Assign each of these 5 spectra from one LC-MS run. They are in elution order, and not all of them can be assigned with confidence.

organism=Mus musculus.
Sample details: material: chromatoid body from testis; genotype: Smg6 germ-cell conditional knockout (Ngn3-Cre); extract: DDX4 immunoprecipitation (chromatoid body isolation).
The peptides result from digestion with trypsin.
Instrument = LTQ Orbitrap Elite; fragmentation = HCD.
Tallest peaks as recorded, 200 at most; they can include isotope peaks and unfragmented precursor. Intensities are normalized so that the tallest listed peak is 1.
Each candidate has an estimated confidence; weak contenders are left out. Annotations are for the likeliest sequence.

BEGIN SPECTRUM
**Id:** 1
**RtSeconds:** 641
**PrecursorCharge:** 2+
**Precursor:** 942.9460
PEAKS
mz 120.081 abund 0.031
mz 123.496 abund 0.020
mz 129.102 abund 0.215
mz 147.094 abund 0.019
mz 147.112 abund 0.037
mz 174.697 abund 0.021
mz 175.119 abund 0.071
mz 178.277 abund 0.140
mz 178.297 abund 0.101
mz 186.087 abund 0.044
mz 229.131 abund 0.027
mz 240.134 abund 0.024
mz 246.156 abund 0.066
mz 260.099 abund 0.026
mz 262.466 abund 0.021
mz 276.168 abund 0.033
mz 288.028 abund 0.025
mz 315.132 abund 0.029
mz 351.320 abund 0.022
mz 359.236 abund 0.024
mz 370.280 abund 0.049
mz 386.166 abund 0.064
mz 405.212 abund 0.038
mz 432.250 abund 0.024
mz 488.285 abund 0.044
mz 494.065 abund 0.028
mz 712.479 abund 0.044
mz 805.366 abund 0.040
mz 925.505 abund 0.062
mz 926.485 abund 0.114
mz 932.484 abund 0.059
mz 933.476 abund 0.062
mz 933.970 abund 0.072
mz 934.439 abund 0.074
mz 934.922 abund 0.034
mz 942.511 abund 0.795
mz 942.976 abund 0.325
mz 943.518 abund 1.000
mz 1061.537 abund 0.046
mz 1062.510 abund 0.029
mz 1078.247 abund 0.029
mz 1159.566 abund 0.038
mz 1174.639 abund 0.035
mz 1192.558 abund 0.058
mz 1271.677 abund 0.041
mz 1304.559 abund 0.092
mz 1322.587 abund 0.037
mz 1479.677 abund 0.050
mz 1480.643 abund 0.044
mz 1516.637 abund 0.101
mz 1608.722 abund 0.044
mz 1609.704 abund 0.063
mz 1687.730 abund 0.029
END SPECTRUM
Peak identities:
175.119 → y1+
246.156 → y2+
359.236 → y3+
488.285 → y4+
932.484 → y8+
1061.537 → y9+
1192.558 → y10+
1479.677 → y13+
1608.722 → y14+
276.168 → b2+
405.212 → b3+
229.131 → y2-NH3+
1304.559 → y11-NH3+
805.366 → b7-H2O+
120.081 → imm F
Possible sequences:
1. FKEGTEMENSKDELAR as its M+1 isotope (prob. 99%)

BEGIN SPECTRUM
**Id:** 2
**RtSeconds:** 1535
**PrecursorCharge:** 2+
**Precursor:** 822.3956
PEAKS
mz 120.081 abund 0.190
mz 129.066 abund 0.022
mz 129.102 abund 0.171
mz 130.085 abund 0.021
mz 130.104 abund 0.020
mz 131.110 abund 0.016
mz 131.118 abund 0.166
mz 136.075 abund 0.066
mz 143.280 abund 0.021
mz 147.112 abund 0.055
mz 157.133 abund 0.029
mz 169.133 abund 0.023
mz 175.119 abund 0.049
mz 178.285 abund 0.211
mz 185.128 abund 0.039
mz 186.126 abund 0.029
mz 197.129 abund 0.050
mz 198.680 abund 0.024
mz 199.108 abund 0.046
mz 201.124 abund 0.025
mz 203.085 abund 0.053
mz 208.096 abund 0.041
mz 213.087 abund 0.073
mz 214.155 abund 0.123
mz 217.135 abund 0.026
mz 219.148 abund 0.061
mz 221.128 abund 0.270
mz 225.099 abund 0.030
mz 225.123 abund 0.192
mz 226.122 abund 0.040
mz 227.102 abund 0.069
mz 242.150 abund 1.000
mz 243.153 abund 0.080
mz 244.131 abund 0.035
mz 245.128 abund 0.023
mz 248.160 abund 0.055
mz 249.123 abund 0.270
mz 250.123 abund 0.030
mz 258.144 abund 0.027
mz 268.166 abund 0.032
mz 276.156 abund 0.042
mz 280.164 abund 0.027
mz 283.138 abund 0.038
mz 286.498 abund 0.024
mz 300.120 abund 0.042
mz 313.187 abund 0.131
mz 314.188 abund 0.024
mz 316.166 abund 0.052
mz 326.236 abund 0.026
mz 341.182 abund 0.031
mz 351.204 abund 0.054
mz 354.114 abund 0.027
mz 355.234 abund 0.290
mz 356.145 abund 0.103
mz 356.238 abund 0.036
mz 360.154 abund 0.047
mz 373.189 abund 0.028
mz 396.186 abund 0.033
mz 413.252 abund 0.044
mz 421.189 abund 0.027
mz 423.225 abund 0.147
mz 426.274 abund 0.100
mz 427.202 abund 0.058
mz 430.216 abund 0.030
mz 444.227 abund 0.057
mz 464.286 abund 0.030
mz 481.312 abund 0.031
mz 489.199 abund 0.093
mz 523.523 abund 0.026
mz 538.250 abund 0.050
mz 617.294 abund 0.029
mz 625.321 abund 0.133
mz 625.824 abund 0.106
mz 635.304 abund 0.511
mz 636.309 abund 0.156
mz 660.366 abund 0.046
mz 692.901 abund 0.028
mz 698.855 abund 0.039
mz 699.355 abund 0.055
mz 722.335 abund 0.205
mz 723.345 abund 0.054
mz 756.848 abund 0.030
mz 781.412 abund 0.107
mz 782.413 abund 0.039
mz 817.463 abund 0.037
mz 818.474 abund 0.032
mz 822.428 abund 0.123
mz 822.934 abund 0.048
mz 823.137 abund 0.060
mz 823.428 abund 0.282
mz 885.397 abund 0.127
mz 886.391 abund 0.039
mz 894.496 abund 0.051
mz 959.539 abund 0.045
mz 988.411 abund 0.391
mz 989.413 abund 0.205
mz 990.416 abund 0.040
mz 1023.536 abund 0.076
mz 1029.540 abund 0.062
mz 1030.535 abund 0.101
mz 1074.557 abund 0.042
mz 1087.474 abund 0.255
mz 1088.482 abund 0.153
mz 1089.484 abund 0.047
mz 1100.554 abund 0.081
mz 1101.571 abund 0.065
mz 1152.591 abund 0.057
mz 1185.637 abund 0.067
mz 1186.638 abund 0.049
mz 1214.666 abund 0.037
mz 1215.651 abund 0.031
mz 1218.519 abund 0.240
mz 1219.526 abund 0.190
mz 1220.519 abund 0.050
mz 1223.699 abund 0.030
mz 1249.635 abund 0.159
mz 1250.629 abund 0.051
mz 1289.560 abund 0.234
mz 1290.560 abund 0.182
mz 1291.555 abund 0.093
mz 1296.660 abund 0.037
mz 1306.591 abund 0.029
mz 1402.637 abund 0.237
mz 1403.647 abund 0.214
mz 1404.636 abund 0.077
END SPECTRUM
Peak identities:
147.112 → y1+
276.156 → y2+
423.225 → y3+
538.250 → y4+
635.304 → y5+
722.335 → y6+
885.397 → y7+
988.411 → y8+
1087.474 → y9+
1218.519 → y10+
1289.560 → y11+
1402.637 → y12+
242.150 → b2+
355.234 → b3+
426.274 → b4+
129.102 → y1-H2O+
130.085 → y1-NH3+
258.144 → y2-H2O+
617.294 → y5-H2O+
756.848 → y13-H2O++
225.123 → b2-NH3+
214.155 → a2+
157.133 → internal-LA-CO
185.128 → internal-LA
203.085 → internal-AM
213.087 → internal-PD
300.120 → internal-SPD
313.187 → internal-QLA
354.114 → internal-CYS
360.154 → internal-PDF
444.227 → internal-QLAM
489.199 → internal-PDFE
120.081 → imm F
136.075 → imm Y
130.104 → y1-H2O+ isotope
243.153 → b2+ isotope
314.188 → internal-QLA isotope
356.238 → b3+ isotope
636.309 → y5+ isotope
723.345 → y6+ isotope
989.413 → y8+ isotope
990.416 → y8+ 2nd isotope
1088.482 → y9+ isotope
1089.484 → y9+ 2nd isotope
1219.526 → y10+ isotope
1290.560 → y11+ isotope
1291.555 → y11+ 2nd isotope
1403.647 → y12+ isotope
Possible sequences:
1. IQLAMVCYSPDFEK (prob. 99%)

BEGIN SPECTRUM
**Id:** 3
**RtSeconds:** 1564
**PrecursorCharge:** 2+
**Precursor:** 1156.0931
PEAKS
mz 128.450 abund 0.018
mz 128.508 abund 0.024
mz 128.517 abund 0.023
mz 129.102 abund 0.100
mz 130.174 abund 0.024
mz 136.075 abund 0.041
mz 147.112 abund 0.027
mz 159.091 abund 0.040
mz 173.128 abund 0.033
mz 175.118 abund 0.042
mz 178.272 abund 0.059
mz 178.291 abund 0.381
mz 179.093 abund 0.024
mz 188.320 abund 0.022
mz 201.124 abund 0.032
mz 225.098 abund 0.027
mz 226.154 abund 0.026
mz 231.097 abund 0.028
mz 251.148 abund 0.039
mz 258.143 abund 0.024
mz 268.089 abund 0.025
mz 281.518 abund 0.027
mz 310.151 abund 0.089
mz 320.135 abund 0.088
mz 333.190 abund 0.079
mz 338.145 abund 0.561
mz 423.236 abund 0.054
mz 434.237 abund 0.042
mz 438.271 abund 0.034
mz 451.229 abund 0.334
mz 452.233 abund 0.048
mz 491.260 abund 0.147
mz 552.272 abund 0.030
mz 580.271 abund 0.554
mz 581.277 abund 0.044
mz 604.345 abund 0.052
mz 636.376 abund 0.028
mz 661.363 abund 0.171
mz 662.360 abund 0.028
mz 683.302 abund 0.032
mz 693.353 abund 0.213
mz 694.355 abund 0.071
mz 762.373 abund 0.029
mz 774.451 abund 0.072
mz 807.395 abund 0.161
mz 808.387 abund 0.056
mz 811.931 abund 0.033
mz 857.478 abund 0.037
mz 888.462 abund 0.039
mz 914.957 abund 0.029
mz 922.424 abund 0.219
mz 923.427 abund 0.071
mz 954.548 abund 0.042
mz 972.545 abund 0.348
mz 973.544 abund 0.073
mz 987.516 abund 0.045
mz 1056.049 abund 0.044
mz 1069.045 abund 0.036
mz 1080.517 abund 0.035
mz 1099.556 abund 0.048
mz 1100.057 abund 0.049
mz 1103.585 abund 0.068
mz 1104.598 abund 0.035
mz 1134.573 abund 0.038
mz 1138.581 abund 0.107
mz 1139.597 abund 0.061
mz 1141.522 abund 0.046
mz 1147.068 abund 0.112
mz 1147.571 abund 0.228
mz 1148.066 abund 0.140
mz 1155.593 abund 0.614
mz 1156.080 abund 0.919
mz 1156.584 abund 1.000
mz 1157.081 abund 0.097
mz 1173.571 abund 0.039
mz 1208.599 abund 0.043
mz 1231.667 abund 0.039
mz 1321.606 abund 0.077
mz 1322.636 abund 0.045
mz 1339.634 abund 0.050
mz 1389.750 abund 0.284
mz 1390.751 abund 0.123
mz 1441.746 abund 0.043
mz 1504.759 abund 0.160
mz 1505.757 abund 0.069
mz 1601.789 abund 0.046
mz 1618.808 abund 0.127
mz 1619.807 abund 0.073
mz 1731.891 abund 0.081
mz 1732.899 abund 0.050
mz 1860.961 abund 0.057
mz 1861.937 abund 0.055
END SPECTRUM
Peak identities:
147.112 → y1+
333.190 → y2+
434.237 → y3+
491.260 → y4+
604.345 → y5+
661.363 → y6+
774.451 → y7+
972.545 → y9+
1103.585 → y10+
1231.667 → y11+
1389.750 → y13+
808.387 → b7+
922.424 → b8+
1080.517 → b10+
1208.599 → b11+
1339.634 → b12+
129.102 → y1-H2O+
857.478 → y8-H2O+
954.548 → y9-H2O+
1321.606 → b12-H2O+
1147.068 → p-H2O++
1147.571 → p-NH3++
159.091 → imm W
662.360 → y6+ isotope
923.427 → b8+ isotope
973.544 → y9+ isotope
1104.598 → y10+ isotope
1148.066 → p-NH3++ isotope
1390.751 → y13+ isotope
Possible sequences:
1. (+43.01)-ASHLELNNGTKMPTLGLGTWK (prob. 30%)
2. none of these (prob. 70%)

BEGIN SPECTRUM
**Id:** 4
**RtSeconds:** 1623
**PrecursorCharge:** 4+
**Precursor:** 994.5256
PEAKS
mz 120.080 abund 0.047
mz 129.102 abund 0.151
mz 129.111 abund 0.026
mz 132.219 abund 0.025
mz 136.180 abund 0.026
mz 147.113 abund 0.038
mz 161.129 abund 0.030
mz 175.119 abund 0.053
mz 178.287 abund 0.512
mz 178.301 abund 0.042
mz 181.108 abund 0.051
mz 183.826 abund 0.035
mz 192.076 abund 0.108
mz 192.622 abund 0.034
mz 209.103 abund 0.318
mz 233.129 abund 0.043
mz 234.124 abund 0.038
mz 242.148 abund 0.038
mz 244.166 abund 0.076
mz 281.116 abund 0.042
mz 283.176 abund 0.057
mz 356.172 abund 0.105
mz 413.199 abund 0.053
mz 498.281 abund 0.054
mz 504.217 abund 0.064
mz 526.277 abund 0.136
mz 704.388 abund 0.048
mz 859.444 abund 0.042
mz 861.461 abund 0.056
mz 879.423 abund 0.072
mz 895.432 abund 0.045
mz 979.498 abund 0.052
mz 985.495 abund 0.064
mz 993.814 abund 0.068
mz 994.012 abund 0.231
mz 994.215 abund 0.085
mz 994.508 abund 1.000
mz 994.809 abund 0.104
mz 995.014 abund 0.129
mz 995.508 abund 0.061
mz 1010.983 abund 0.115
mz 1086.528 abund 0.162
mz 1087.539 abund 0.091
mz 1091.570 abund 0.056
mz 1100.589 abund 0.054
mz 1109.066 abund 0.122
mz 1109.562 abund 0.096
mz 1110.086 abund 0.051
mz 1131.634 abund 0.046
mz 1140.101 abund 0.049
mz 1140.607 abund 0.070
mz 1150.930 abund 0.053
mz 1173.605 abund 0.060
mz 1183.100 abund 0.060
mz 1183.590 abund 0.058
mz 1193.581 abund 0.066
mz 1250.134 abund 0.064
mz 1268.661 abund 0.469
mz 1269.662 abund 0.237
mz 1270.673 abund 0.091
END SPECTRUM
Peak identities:
175.119 → y1+
1268.661 → y11+
209.103 → b2+
356.172 → b3+
526.277 → b5+
181.108 → a2+
498.281 → a5+
283.176 → internal-GKP
120.080 → imm F
1269.662 → y11+ isotope
1270.673 → y11+ 2nd isotope
Possible sequences:
1. AHFGLPSVEAEDKEGKPPISVKFEIPYFTTSGIQVR as its M+1 isotope (prob. 60%)
2. none of these (prob. 40%)

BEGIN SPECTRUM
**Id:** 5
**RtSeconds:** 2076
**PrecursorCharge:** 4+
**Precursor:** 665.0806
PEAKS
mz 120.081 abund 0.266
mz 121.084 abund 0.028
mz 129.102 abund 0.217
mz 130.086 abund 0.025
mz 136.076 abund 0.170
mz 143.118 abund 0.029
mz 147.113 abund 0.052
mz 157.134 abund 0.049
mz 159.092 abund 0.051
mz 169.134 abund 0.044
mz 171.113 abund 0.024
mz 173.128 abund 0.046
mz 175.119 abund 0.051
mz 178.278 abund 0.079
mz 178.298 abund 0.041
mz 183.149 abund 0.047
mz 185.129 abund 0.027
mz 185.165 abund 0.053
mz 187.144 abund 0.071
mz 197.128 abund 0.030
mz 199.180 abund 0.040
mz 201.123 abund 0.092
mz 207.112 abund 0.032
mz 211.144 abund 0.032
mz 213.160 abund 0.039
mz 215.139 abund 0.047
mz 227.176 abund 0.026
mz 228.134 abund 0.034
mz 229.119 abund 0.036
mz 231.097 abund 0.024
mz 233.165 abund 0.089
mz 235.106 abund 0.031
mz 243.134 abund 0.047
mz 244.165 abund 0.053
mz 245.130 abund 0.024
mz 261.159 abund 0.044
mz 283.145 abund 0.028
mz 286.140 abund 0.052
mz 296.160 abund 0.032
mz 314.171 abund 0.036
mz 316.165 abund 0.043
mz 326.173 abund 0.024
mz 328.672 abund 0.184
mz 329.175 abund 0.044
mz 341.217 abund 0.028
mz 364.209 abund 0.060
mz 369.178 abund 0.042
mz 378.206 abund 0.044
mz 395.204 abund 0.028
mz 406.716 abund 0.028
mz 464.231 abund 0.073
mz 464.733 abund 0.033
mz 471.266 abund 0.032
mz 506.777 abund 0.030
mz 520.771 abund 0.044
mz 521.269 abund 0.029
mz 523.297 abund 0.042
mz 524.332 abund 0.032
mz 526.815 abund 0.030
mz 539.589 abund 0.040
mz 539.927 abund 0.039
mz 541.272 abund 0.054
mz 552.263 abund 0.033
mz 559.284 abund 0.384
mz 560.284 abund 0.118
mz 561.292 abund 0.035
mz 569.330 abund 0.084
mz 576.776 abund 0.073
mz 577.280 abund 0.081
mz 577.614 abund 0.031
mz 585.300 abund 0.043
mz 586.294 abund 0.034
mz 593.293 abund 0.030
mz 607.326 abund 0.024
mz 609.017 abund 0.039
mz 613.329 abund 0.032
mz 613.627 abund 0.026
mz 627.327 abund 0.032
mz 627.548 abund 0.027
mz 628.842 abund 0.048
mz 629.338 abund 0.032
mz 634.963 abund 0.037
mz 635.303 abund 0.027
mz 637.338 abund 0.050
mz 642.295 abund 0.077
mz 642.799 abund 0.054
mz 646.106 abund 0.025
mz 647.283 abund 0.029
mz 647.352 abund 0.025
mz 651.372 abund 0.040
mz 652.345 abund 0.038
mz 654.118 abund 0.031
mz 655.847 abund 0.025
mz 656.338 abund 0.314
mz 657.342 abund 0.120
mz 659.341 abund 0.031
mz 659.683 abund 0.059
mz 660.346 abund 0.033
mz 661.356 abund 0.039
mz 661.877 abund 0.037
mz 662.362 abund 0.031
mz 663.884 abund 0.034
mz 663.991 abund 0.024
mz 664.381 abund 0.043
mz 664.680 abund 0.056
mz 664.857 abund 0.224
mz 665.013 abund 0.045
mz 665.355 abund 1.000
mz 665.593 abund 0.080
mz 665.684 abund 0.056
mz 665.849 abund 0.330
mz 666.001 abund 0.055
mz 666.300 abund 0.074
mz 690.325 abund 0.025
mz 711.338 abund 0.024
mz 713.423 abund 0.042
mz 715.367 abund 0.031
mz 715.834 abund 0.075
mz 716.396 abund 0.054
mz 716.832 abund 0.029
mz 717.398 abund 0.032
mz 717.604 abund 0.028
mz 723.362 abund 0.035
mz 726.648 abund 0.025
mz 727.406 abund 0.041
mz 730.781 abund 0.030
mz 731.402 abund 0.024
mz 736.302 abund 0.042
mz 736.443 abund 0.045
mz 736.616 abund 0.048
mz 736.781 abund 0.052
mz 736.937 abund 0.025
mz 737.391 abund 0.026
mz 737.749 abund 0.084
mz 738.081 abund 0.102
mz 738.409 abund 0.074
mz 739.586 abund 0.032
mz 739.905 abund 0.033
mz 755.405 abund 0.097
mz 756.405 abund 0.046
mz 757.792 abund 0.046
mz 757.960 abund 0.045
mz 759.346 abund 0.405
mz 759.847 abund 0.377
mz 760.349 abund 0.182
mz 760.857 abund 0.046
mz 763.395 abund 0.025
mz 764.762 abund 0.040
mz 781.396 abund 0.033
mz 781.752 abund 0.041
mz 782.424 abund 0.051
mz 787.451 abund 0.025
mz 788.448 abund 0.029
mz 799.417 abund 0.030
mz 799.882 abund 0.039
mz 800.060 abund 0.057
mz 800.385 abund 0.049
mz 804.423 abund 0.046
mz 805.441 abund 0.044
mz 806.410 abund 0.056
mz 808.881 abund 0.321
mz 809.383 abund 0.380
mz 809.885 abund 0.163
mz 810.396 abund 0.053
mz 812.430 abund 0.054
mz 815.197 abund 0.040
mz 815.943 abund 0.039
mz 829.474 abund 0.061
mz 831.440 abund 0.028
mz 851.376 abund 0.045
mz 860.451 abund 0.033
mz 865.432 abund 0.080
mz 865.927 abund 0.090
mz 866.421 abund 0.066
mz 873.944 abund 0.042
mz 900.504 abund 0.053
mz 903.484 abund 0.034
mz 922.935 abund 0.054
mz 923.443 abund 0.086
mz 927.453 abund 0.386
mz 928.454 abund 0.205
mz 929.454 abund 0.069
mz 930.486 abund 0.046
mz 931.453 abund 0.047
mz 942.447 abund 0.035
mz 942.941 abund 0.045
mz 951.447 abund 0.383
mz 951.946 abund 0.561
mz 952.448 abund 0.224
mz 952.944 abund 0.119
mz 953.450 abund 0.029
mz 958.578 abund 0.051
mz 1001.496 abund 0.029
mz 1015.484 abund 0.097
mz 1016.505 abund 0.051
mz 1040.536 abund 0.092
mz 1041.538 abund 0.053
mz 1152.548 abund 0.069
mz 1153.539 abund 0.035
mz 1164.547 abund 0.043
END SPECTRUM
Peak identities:
175.119 → y1+
395.204 → y3+
523.297 → y4+
652.345 → y5+
1015.484 → y8+
1152.548 → y9+
576.776 → y9++
642.295 → y10++
715.834 → y11++
759.346 → y12++
808.881 → y13++
539.589 → y13+++
577.280 → y14+++
922.935 → y15++
951.447 → y16++
559.284 → b5+
656.338 → b6+
328.672 → b6++
755.405 → b7+
378.206 → b7++
812.430 → b8+
406.716 → b8++
927.453 → b9+
464.231 → b9++
1040.536 → b10+
520.771 → b10++
799.882 → y13-H2O++
942.447 → y16-H2O++
942.941 → y16-NH3++
541.272 → b5-H2O+
737.391 → b7-H2O+
727.406 → a7+
169.134 → internal-PV-CO
173.128 → internal-VT-CO
185.165 → internal-IV-CO
197.128 → internal-PV
201.123 → internal-VT
207.112 → internal-SF-CO
213.160 → internal-IV
229.119 → internal-DI
235.106 → internal-SF
286.140 → internal-GDI
369.178 → internal-DPVG
120.081 → imm F
136.076 → imm Y
121.084 → imm F isotope
329.175 → b6++ isotope
464.733 → b9++ isotope
521.269 → b10++ isotope
539.927 → y13+++ isotope
560.284 → b5+ isotope
561.292 → b5+ 2nd isotope
577.614 → y14+++ isotope
642.799 → y10++ isotope
657.342 → b6+ isotope
756.405 → b7+ isotope
759.847 → y12++ isotope
760.349 → y12++ 2nd isotope
760.857 → y12++ 3rd isotope
800.385 → y13-H2O++ isotope
809.383 → y13++ isotope
809.885 → y13++ 2nd isotope
923.443 → y15++ isotope
928.454 → b9+ isotope
929.454 → b9+ 2nd isotope
951.946 → y16++ isotope
952.448 → y16++ 2nd isotope
952.944 → y16++ 3rd isotope
1041.538 → b10+ isotope
Possible sequences:
1. SRVTDPVGDIVSFMHSFEEKYGR as its M+1 isotope (prob. 99%)